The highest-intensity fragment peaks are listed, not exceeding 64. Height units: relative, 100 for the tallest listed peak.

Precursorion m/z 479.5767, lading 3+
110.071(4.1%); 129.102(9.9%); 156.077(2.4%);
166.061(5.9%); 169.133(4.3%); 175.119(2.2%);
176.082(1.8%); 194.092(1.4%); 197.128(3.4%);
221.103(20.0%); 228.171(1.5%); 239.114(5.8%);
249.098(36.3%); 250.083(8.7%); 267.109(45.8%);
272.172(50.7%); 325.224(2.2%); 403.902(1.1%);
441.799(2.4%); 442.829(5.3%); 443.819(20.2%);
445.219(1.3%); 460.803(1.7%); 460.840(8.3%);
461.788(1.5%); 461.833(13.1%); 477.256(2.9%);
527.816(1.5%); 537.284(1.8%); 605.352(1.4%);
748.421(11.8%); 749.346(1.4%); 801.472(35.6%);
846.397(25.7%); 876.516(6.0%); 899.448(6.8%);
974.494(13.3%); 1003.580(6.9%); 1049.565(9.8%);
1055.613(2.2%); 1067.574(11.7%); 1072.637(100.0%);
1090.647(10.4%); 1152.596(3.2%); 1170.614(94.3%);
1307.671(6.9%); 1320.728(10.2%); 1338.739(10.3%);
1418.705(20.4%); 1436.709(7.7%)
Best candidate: EHPVKPPRGS[Phospho]PR
Probability: 0.99
Molecular formula: C59H98N21O19P; Calculated monoisotopic mass: 1435.7085 Da; Error: -0.2 ppm; Share of listed intensity explained: 67%; Cleavages seen: 8 of 11; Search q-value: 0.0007; Order not fixed by the main ion series: P7-S10
Ion assignments:
110.071(4.1%) <imm H>; 129.102(9.9%) <unassigned>; 156.077(2.4%) <unassigned>;
166.061(5.9%) <unassigned>; 169.133(4.3%) <PV-CO internal>; 175.119(2.2%) <y1>;
176.082(1.8%) <unassigned>; 194.092(1.4%) <unassigned>; 197.128(3.4%) <PV internal>;
221.103(20.0%) <unassigned>; 228.171(1.5%) <VK internal>; 239.114(5.8%) <a2>;
249.098(36.3%) <b2-H2O>; 250.083(8.7%) <unassigned>; 267.109(45.8%) <b2>;
272.172(50.7%) <y2>; 325.224(2.2%) <PVK internal>; 403.902(1.1%) <unassigned>;
441.799(2.4%) <unassigned>; 442.829(5.3%) <unassigned>; 443.819(20.2%) <unassigned>;
445.219(1.3%) <b4-H2O>; 460.803(1.7%) <unassigned>; 460.840(8.3%) <unassigned>;
461.788(1.5%) <unassigned>; 461.833(13.1%) <unassigned>; 477.256(2.9%) <unassigned>;
527.816(1.5%) <unassigned>; 537.284(1.8%) <y9(2+)>; 605.352(1.4%) <y11-H3PO4(2+)>;
748.421(11.8%) <y7-H3PO4>; 749.346(1.4%) <y6>; 801.472(35.6%) <unassigned>;
846.397(25.7%) <y7>; 876.516(6.0%) <y8-H3PO4>; 899.448(6.8%) <unassigned>;
974.494(13.3%) <y8>; 1003.580(6.9%) <unassigned>; 1049.565(9.8%) <unassigned>;
1055.613(2.2%) <unassigned>; 1067.574(11.7%) <b10-H3PO4>; 1072.637(100.0%) <y10-H3PO4>;
1090.647(10.4%) <unassigned>; 1152.596(3.2%) <y10-H2O>; 1170.614(94.3%) <y10>;
1307.671(6.9%) <y11>; 1320.728(10.2%) <unassigned>; 1338.739(10.3%) <unassigned>;
1418.705(20.4%) <unassigned>; 1436.709(7.7%) <p>

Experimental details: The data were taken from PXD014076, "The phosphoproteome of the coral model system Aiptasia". Sample: Exaiptasia diaphana. Digestion of the proteins employed trypsin. Processing: isotope clusters collapsed and converted to charge 1; other peaks left as measured.